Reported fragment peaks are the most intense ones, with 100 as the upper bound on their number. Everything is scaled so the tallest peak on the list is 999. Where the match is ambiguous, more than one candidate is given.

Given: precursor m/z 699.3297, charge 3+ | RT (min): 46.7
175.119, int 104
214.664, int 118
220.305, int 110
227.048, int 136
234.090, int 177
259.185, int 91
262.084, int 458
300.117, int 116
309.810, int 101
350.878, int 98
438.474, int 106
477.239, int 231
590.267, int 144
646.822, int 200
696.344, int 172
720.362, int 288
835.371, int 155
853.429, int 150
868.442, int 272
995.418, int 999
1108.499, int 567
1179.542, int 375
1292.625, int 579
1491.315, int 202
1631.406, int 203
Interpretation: TC(+57.02)ENSLVLAIC(+57.02)DKDTSNR
Confidence: very strong
Could also be: n/a
Elemental formula: C83H142N26O33S2; Theoretical neutral mass: 2094.9674 Da; Matched intensity: 72%; Bond coverage: 10 of 17; Order taken from the database: T1-C2, N4-L6, C11-D12, K13-D14, T15-N17
Assigned peaks: 995.418 is y(8); 1292.625 is y(11); 1108.499 is y(9); 262.084 is b(2); 1179.542 is y(10); 720.362 is y(6); 477.239 is y(4); 646.822 is y(11) 2+; 234.090 is a(2); 696.344 is y(12) 2+; 853.429 is y(15) 2+; 590.267 is y(10) 2+; 175.119 is y(1)

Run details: The origin of the sample is Paramecium tetraurelia. Protease used: trypsin. Spectra from timsTOF Pro 2.